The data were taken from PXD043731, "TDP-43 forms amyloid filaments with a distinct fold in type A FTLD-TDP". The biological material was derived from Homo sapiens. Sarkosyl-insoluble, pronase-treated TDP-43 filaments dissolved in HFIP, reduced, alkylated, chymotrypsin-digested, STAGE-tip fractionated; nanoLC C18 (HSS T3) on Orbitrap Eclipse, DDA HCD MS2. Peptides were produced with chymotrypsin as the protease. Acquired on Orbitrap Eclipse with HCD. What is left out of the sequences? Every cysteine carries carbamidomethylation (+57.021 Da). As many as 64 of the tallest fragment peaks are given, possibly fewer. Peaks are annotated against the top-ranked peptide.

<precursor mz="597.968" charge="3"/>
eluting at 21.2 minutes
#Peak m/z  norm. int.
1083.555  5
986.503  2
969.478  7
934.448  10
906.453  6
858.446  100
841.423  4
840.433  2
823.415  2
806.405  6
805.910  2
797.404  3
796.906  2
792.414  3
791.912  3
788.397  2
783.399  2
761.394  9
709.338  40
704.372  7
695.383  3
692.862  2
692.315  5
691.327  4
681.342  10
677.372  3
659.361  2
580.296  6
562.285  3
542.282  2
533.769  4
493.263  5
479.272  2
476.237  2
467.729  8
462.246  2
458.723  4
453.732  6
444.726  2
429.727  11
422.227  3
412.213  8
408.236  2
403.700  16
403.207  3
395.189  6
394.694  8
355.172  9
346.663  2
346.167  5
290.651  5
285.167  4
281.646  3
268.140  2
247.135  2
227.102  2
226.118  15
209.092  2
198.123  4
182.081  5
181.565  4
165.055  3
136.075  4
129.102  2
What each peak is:
| m/z | ion |
|---|---|
| 182.081 | y1 +Y |
| 704.372 | y6 |
| 761.394 | y7 +G |
| 858.446 | y8 +P |
| 429.727 | y8 2+ |
| 986.503 | y9 +Q |
| 1083.555 | y10 +P |
| 542.282 | y10 2+ |
| 285.167 | b2 +QR |
| 422.227 | b3 +H |
| 493.263 | b4 +A |
| 247.135 | b4 2+ |
| 580.296 | b5 +S |
| 290.651 | b5 2+ |
| 709.338 | b6 +E |
| 355.172 | b6 2+ |
| 403.700 | b7 2+ +P |
| 934.448 | b8 +Q |
| 467.729 | b8 2+ |
| 805.910 | b15 2+ |
| 840.433 | y8-H2O |
| 841.423 | y8-NH3 |
| 969.478 | y9-NH3 |
| 533.769 | y10-NH3 2+ |
| 823.415 | y15-H2O 2+ |
| 268.140 | b2-NH3 |
| 476.237 | b4-NH3 |
| 562.285 | b5-H2O |
| 281.646 | b5-H2O 2+ |
| 691.327 | b6-H2O |
| 692.315 | b6-NH3 |
| 346.167 | b6-H2O 2+ |
| 346.663 | b6-NH3 2+ |
| 394.694 | b7-H2O 2+ |
| 395.189 | b7-NH3 2+ |
| 458.723 | b8-H2O 2+ |
| 796.906 | b15-H2O 2+ |
| 797.404 | b15-NH3 2+ |
| 681.342 | a6 |
| 906.453 | a8 |
| 198.123 | internal PQ-CO |
| 209.092 | internal EP-H2O |
| 226.118 | internal PQ |
| 227.102 | internal EP |
| 408.236 | internal PGPR |
| 479.272 | internal PGPRA |
| 136.075 | imm. Y |
Best candidate: QRHASEPQPGPRAPTY
Posterior probability: 0.99
Modifications: none
Formula: C77H118N26O24
Calculated mass: 1790.8812 Da
Matched intensity: 87%
Backbone bonds with an ion: 10 of 15
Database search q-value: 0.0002
Protein match: Disks large-associated protein 3 (DLGAP3, O95886)
Protein positions: 710-725
Protein's organism: Homo sapiens